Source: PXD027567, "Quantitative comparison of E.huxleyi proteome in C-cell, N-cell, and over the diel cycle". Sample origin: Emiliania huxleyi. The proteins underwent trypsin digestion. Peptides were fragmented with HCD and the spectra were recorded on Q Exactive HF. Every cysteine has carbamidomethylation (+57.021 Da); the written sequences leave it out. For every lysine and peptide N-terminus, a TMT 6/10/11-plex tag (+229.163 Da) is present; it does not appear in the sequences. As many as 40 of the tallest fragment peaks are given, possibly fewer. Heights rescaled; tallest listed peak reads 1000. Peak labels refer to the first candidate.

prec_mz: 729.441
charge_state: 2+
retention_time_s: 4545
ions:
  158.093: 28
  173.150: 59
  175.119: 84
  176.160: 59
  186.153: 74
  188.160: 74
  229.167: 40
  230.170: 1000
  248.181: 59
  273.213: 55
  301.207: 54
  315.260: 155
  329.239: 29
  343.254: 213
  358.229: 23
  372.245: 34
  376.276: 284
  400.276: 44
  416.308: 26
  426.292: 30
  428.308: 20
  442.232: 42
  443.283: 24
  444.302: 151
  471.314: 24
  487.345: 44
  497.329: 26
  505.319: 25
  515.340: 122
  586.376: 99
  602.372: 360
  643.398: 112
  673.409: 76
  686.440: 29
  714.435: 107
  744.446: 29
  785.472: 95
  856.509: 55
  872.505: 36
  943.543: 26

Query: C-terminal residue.
Lysine, i.e. K.

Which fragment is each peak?
m/z 376.276: y1
m/z 505.319: y2
m/z 602.372: y3
m/z 673.409: y4
m/z 744.446: y5
m/z 872.505: y7
m/z 943.543: y8
m/z 343.254: b1
m/z 444.302: b2
m/z 515.340: b3
m/z 586.376: b4
m/z 643.398: b5
m/z 714.435: b6
m/z 785.472: b7
m/z 856.509: b8
m/z 426.292: b2-H2O
m/z 497.329: b3-H2O
m/z 315.260: a1
m/z 416.308: a2
m/z 487.345: a3
m/z 686.440: a6
m/z 230.170: whole tag

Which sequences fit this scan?
LTAAGAAAPEK (confidence 99%)